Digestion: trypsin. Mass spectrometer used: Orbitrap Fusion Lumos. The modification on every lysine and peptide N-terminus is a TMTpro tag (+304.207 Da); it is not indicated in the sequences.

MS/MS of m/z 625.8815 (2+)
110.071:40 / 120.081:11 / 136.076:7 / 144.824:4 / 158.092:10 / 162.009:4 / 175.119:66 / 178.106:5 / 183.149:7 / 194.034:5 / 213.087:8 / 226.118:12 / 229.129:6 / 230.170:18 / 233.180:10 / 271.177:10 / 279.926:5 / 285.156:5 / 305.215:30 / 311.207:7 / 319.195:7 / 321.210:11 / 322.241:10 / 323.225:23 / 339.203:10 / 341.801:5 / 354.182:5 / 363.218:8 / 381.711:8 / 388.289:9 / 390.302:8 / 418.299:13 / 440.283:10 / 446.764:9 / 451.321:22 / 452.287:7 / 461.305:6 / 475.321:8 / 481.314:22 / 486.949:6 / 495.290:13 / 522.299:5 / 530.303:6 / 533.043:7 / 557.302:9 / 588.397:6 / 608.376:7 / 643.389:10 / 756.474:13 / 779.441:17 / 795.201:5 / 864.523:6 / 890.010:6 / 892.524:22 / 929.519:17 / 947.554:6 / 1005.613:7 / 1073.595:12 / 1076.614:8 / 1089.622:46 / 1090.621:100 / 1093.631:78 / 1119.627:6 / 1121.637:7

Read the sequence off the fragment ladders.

The precursor sits at m/z 625.8815 with charge 2+, so the neutral mass is 1249.748 Da.

Start at 19.018 (water plus a proton) and follow the y series from the C-terminus:
y1 175.119: +156.101 = R
y 643.389: +468.270 = an unassigned stretch
y 756.474: +113.085 = L/I
Going from the last y ion to the whole peptide (MH+): 494.28 = W(+3.99) with the terminal +304.21

b ladder, read from the N-terminal end, beginning with a proton (1.007):
b1 495.290: +494.283 = W(+3.99) with the terminal +304.21
b2 608.376: +113.086 = L/I
b4 779.441: +171.065 = a gap consistent with G + N
b5 892.524: +113.083 = L/I
b6 1005.613: +113.089 = L/I
Beyond the last b ion, up to the whole peptide (MH+, less water): 227.13 = a gap consistent with A + R, or L/I + N, or Q + V

Given the precursor mass, the b ion at 1005.613 and the y ion at 175.119 break bonds that are 71.03 apart: A

So far the sequence reads W[Trp->Kynurenin]L{171.065}LLAR, with masses in place of the unread parts. L = Leu or Ile.

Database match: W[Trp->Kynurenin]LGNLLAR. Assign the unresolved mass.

Gap 171.065 -> GN (171.064)
Total: 1249.747 Da calculated, 1249.748 Da from the precursor.

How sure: good
Marked peaks: 175.119 y1, 643.389 y6, 756.474 y7, 495.290 b1, 608.376 b2, 779.441 b4, 892.524 b5, 1005.613 b6, 158.092 y1-NH3, 229.129 y2-NH3, 864.523 a5, 305.215 whole tag